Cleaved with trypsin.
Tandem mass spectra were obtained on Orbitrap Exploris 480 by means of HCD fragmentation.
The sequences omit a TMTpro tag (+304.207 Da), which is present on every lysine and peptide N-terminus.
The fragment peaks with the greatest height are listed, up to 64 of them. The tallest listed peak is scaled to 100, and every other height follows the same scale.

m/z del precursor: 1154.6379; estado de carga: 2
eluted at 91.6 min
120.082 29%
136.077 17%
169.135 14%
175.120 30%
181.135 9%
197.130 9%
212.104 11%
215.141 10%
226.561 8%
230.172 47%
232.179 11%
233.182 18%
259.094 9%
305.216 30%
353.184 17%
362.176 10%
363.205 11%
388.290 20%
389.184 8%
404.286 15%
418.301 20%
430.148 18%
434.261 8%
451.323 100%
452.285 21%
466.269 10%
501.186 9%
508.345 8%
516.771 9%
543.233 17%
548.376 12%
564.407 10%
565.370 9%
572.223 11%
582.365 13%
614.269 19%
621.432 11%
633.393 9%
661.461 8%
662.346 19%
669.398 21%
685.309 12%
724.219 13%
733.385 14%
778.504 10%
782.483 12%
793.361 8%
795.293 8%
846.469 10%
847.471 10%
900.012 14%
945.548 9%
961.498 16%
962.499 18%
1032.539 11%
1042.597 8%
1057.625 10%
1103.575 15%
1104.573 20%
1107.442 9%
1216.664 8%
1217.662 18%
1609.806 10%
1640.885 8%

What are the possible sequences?
- NNEALDAALFYLSMK 99%

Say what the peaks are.
120.082 imm. F, 136.077 imm. Y, 305.216 whole tag, 451.323 y_1, 582.365 y_2, 662.346 b_3, 669.398 y_3, 733.385 b_4, 782.483 y_4, 846.469 b_5, 847.471 b_5+i, 945.548 y_5, 961.498 b_6, 962.499 b_6+i, 1032.539 b_7, 1103.575 b_8, 1104.573 b_8+i, 1216.664 b_9

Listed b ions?
b3, b4, b5, b6, b7, b8 and b9.

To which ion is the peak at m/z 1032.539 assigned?
For m/z 1032.539, the assignment is b_7: the first 7 residues (NNEALDA), charge 1+.

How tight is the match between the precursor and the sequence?
The expected m/z is 1154.6288, making the error +7.9 ppm.